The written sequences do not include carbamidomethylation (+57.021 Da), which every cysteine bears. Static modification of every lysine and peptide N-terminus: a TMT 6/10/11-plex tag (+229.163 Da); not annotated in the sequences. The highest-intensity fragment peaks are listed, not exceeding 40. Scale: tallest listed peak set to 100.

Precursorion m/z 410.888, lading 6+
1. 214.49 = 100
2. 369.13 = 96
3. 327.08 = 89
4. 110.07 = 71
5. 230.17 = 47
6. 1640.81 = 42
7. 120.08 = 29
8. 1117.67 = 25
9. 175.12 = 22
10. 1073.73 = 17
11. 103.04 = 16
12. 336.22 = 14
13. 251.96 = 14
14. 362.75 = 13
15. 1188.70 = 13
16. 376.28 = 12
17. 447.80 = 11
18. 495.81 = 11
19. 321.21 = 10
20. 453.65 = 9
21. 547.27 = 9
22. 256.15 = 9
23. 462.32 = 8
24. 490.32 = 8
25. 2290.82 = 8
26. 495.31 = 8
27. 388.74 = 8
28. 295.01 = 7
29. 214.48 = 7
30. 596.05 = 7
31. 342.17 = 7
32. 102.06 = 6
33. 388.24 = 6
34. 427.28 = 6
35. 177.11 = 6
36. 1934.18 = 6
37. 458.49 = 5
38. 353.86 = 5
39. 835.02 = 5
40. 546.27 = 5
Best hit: HQKHQAFEAELHANADR
Chance of being right: 0.90
Calculated mass: 2459.2824 Da
Explained intensity: 29%
Bond coverage: 6 of 16
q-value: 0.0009
Protein's organism: Homo sapiens
Peaks accounted for: y1 (175.12), y5 (546.27), y6 2+ (342.17), b4 2+ (495.31), b5 (1117.67), b6 (1188.70), imm E (102.06), imm H (110.07), imm F (120.08), whole tag (230.17)

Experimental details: Source organism: Homo sapiens. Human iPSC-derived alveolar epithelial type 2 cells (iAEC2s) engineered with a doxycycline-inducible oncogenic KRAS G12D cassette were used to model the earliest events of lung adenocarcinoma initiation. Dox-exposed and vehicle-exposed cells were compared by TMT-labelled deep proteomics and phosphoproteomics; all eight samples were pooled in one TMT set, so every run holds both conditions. Sample conditions: strain: iPSC line with NKX2-1 GFP and SFTPC tdTomato reporters; material: iPSC-derived alveolar epithelial type 2 cells; genotype: doxycycline-inducible KRAS G12D in AAVS1; extract: whole proteome; tmt mix: doxycycline vs vehicle. Digested with trypsin. Note that the instrument was Q Exactive HF-X. Fragments with a clear isotope pattern were recalculated as singly charged ions.